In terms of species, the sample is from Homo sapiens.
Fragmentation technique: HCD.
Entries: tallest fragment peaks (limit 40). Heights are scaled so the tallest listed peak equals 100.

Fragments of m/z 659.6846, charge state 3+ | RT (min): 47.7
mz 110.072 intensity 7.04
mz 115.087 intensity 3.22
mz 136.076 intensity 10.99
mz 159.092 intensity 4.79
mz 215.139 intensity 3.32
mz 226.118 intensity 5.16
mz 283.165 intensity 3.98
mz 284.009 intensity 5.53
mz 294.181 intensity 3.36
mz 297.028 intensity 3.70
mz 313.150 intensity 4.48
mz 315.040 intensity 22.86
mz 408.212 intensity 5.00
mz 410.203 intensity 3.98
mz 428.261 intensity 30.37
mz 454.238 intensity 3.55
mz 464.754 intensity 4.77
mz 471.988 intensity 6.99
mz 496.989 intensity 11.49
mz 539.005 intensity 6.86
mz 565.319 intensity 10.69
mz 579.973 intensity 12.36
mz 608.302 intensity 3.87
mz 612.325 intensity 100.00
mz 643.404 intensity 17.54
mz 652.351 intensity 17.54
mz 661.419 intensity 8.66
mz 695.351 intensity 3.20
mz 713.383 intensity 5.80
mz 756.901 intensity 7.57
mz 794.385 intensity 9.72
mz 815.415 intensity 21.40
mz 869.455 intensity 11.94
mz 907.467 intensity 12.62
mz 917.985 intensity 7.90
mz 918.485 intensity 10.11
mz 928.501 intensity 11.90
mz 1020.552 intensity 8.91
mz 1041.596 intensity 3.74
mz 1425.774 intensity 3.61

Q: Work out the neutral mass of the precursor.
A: Neutral mass = 3 × (m/z − 1.00728) = 1976.032 Da.

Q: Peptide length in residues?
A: The peptide is 18 residues long.

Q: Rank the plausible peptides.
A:
* AAPPQSPTWLLYSHPVGR (near certain)

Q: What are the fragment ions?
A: H immonium 110.072, a2 115.087, Y immonium 136.076, W immonium 159.092, y5²⁺ 283.165, int PQS 313.150, y7²⁺ 408.212, int PPQS 410.203, y4 428.261, y8²⁺ 464.754, y5 565.319, y15³⁺ 579.973, int PPQSPT 608.302, y16³⁺ 612.325, y6 652.351, y12²⁺ 713.383, y13²⁺ 756.901, y7 815.415, y15²⁺ 869.455, y16²⁺ 917.985, y16²⁺ iso1 918.485, y8 928.501, y9 1041.596, y12 1425.774